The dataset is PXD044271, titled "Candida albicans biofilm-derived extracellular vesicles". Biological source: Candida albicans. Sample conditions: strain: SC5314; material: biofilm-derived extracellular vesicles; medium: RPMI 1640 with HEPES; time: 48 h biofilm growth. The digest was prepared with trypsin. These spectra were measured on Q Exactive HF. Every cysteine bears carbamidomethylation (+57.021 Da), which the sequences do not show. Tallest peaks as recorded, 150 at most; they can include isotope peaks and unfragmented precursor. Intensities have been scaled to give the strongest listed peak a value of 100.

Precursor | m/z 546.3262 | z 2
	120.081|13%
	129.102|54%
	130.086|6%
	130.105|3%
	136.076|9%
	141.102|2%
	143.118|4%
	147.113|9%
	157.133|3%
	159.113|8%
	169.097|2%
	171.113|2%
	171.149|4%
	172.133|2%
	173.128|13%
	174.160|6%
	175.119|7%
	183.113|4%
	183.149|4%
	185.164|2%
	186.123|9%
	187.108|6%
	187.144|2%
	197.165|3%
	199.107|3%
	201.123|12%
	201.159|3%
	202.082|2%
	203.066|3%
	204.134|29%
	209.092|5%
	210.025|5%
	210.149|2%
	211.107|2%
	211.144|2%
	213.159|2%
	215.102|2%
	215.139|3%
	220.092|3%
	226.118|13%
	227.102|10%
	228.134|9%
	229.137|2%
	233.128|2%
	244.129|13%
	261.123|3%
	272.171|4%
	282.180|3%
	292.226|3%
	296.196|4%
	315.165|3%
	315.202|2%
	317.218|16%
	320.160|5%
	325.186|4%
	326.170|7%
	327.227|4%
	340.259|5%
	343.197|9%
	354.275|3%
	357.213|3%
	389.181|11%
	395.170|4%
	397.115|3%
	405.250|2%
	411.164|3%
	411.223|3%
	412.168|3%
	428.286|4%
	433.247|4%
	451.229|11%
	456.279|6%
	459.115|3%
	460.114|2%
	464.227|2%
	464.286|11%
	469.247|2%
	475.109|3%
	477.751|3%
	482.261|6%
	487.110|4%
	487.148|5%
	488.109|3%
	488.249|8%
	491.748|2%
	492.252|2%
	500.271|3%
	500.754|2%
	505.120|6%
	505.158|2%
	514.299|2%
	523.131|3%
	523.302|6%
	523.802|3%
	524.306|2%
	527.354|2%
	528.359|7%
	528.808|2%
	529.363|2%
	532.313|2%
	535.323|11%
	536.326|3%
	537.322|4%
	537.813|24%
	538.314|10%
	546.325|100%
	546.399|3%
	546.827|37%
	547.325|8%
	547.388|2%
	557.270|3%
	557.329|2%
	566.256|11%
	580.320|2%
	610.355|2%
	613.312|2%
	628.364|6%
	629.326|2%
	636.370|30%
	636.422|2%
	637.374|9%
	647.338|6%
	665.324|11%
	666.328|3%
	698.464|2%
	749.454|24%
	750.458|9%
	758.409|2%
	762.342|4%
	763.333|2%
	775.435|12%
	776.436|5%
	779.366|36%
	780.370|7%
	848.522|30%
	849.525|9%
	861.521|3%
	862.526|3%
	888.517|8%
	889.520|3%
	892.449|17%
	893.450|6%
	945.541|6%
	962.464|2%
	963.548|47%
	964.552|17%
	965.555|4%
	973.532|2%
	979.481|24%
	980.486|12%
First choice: KDVLTAFLGK
Posterior probability: 0.99
Mods: none | Elemental formula: C51H86N12O14 | Monoisotopic mass: 1090.6386 Da | Precursor error: -0.7 ppm | Intensity explained: 60% | Bond coverage: 9 of 9 | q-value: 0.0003 | Species: Candida albicans | Precursor neutral mass: 1090.638 Da
Fragment ions:
imm F: 120.081
y1-H2O: 129.102
y1-NH3: 130.086
y1-H2O iso1: 130.105
internal-LG-CO: 143.118
y1: 147.113
internal-LG: 171.113
internal-VL-CO: 185.164
y2-H2O: 186.123
y2-NH3: 187.108
internal-LT-CO: 187.144
y2: 204.134
internal-VL: 213.159
internal-DV: 215.102
internal-LT: 215.139
b2-H2O: 226.118
b2-NH3: 227.102
b2: 244.129
a3: 315.202
y3: 317.218
internal-TAF: 320.160
b3-H2O: 325.186
b3-NH3: 326.170
b3: 343.197
a4: 428.286
internal-LTAF: 433.247
b4: 456.279
y4: 464.286
y5: 535.323
y5 iso1: 536.326
precursor-H2O²⁺: 537.322
precursor-NH3²⁺: 537.813
precursor-NH3²⁺ iso1: 538.314
precursor²⁺: 546.325
precursor²⁺ iso1: 546.827
precursor²⁺ iso2: 547.325
b5: 557.329
b6-H2O: 610.355
b6: 628.364
y6: 636.370
y6 iso1: 637.374
y7: 749.454
y7 iso1: 750.458
b7-NH3: 758.409
b7: 775.435
b7 iso1: 776.436
y8: 848.522
y8 iso1: 849.525
b8: 888.517
b8 iso1: 889.520
b9: 945.541
y9: 963.548
y9 iso1: 964.552
y9 iso2: 965.555
Another precursor seems to contribute: ISINVDFER, charge 2, m/z 546.79; its peaks: y1 175.119, b2 201.123, y3 451.229, y4 566.256, y5 665.324, y6 779.366, y7 892.449, y8 979.481